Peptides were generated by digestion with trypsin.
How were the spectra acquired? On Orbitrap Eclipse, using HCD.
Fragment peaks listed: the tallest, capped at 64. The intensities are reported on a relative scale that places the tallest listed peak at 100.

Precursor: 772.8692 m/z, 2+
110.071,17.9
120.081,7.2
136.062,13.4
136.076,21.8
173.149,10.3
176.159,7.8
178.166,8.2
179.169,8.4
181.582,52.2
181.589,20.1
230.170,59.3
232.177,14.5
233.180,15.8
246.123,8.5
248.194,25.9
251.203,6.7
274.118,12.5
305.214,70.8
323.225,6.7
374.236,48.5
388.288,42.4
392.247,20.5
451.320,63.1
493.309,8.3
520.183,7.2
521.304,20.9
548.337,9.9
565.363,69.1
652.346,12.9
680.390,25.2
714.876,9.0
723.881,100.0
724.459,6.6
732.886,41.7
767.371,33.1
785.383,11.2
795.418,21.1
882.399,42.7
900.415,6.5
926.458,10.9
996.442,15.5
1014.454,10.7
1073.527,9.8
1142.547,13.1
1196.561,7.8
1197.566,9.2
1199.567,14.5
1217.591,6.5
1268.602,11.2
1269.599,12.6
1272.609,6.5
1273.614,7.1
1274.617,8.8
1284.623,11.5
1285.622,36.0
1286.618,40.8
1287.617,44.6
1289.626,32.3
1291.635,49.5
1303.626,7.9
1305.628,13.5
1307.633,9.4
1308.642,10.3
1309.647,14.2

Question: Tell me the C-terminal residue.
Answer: Lysine, i.e. K.

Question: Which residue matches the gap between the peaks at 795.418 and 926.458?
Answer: Taking the difference yields 131.040, in agreement with methionine (M), residue mass 131.040.

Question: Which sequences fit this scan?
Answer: (+304.21)-S(+79.97)FMDDNK(+304.21) (0.99)

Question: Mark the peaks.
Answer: imm F at 120.08, tag ion at 305.21, y1 at 451.32, b2-98 at 521.30, y2-17 at 548.34, y2 at 565.36, b3-98 at 652.35, y3 at 680.39, precursor-98^2 at 723.88, b4-98 at 767.37, y4 at 795.42, b5-98 at 882.40, y5 at 926.46, b6-98 at 996.44, y6 at 1073.53